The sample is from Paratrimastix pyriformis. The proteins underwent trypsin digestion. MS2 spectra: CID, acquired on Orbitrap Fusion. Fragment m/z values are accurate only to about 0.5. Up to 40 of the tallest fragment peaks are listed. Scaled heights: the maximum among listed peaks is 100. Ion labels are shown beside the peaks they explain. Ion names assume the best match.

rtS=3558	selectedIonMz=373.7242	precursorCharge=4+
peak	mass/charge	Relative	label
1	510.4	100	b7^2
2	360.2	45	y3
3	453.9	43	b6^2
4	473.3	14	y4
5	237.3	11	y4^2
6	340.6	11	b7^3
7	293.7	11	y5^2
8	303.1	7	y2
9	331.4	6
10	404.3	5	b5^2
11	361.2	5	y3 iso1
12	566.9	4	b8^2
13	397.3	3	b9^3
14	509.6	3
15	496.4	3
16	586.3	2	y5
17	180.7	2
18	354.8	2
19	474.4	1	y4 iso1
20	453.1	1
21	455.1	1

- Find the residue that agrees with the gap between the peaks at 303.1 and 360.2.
  The gap is 57.1, which matches glycine (G), residue mass 57.0.

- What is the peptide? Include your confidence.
  (+229.16)-FGHHVVIIGQR
ID confidence: confident, 99%

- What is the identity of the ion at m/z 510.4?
  At m/z 510.4: b7^2, corresponding to the first 7 residues (FGHHVVI), charge 2+.